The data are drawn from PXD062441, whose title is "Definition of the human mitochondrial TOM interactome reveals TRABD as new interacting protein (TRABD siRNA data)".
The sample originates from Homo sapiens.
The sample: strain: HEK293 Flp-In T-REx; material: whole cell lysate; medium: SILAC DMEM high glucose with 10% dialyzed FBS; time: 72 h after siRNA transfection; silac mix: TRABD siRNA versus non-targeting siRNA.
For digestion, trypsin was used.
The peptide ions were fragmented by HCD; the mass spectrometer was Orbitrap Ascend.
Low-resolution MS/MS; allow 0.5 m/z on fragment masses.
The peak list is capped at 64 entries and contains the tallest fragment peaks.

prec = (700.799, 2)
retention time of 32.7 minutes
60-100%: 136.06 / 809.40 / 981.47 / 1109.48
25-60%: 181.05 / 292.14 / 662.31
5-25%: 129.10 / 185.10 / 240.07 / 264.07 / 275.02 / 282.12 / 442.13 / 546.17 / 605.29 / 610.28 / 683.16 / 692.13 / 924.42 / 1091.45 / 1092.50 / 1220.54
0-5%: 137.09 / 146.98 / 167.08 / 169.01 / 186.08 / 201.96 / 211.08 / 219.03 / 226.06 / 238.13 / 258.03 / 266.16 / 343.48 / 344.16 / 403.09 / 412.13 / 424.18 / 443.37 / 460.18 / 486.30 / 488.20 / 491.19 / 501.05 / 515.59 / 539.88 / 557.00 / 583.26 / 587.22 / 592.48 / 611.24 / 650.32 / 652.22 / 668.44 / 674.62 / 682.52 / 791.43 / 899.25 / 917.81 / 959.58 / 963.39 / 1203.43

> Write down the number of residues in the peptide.
11 amino acid residues.

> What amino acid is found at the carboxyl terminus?
R, that is, arginine.

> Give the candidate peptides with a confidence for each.
YQQGDFGYC(cam)PR(+10)
Match confidence: confident, 99%

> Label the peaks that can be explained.
y1-18: 167.08
y1: 185.10
a2: 264.07
b2-17: 275.02
y2: 282.12
b2: 292.14
b3-17: 403.09
y3-18: 424.18
y3: 442.13
b4-17: 460.18
y8^2+: 491.19
y9-18^2+: 546.17
y4-18: 587.22
y4: 605.29
y10-18^2+: 610.28
y5: 662.31
y6: 809.40
y7: 924.42
y8-18: 963.39
y8: 981.47
y9-18 or a9: 1091.45
y9-17: 1092.50
y9: 1109.48
y10-17: 1220.54

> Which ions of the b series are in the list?
b2.

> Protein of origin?
Casein kinase II subunit beta (CSNK2B, P67870), residues 101 to 111.